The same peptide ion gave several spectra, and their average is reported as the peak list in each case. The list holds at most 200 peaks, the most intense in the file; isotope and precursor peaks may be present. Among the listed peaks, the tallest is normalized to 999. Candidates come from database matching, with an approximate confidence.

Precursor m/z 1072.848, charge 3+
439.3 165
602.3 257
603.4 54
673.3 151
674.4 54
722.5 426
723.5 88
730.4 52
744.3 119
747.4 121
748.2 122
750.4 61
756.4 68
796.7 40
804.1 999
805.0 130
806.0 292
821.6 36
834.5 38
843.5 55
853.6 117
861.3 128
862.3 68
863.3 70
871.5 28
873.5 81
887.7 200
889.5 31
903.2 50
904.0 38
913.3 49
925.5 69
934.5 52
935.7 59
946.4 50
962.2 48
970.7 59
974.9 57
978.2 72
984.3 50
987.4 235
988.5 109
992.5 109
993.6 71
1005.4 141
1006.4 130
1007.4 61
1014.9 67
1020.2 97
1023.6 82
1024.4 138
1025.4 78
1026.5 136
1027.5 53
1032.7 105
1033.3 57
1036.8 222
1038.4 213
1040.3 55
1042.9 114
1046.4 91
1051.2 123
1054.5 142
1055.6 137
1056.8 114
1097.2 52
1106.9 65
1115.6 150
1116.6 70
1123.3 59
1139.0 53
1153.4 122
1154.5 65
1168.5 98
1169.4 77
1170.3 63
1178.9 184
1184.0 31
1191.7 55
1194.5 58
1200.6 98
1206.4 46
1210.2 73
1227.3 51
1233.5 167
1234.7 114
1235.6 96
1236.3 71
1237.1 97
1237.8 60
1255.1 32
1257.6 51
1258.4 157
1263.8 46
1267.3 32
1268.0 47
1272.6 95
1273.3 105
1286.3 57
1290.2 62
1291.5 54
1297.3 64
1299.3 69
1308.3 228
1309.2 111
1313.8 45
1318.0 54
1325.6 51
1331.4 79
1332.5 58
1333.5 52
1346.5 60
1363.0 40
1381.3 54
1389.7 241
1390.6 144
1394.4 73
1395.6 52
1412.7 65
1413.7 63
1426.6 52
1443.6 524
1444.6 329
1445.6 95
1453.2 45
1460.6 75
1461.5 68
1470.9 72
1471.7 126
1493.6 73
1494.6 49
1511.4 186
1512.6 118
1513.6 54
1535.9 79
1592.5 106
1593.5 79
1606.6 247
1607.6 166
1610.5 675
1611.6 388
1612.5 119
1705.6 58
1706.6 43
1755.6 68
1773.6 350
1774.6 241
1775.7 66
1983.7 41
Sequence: LFSGEDVLYEGDSVVYPLFVNEAAYYEK
Confidence: 99%
Mods: none
Bonds covered: 17 of 27
Fragment annotation: 439.3 y3 | 602.3 y4 | 603.4 y4 M+1 | 673.3 y5 | 674.4 y5 M+1 | 722.5 y12^2 | 744.3 y6 | 747.4 b14-H2O^2 | 748.2 b7 | 804.1 y13^2 | 806.0 b15^2 | 853.6 y14^2 | 861.3 b8 | 862.3 b8 M+1 | 873.5 y7 | 887.7 b16^2 | 946.4 y16^2 | 987.4 y8 | 988.5 y8 M+1 | 992.5 b18^2 | 1023.6 y18-H2O^2 | 1024.4 b9 | 1025.4 b9 M+1 | 1032.7 y18^2 | 1115.6 b20^2 | 1153.4 b10 | 1154.5 b10 M+1 | 1178.9 y20^2 | 1233.5 y10 | 1234.7 y10 M+1 | 1237.1 b22^2 | 1272.6 b23^2 | 1308.3 b24^2 | 1325.6 b12 | 1346.5 y11 | 1389.7 b25^2 | 1412.7 b13 | 1413.7 b13 M+1 | 1443.6 y12 | 1444.6 y12 M+1 | 1606.6 y13 | 1607.6 y13 M+1 | 1610.5 b15 | 1611.6 b15 M+1 | 1773.6 b16 | 1774.6 b16 M+1

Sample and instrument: The origin of the sample is Rattus norvegicus. MS/MS fragmentation: CID. Expect fragment mass errors of up to 0.5 m/z.